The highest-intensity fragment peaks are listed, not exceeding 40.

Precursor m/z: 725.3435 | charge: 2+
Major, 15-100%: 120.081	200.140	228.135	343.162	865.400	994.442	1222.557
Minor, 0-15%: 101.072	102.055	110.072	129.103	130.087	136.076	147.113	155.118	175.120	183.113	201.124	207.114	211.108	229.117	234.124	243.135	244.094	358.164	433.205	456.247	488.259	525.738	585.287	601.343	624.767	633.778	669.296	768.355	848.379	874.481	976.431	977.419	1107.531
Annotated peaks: 101.072 imm Q; 102.055 imm E; 120.081 imm F; 175.120 y1; 200.140 a2; 201.124 int LD-CO; 211.108 b2-NH3; 228.135 b2; 229.117 int LD; 243.135 int LE; 343.162 b3; 358.164 int DLE; 433.205 y7²⁺; 456.247 b4; 585.287 b5; 768.355 y6; 848.379 y7-NH3; 865.400 y7; 976.431 y8-H2O; 977.419 y8-NH3; 994.442 y8; 1107.531 y9; 1222.557 y10
Top hit: NLDLEPC(cam)TGFQR, probability 99%
PTMs: carbamidomethylation on C7 | Chemical formula: C61H96N18O21S | Precursor mass error: +0.4 ppm | Explained intensity: 78% | Bonds covered: 6 of 11 | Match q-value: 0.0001 | From protein: Poly(A)-specific ribonuclease PARN (PARN, O95453) | Organism: Homo sapiens | Precursor neutral mass: 1448.672 Da | Residues whose order the peaks leave open: N1-L2, C7-Q11

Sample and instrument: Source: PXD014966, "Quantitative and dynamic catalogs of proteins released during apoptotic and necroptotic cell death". This sample is of Homo sapiens origin. The study maps proteins released by human myeloid cells undergoing TNF-induced apoptosis or necroptosis using label-free proteomics in time-course experiments. These runs are total proteomes of cells treated with vehicle, a caspase inhibitor, or TNF plus a SMAC mimetic for 1 to 7 hours. The proteins had been digested by trypsin. Frag. method: HCD.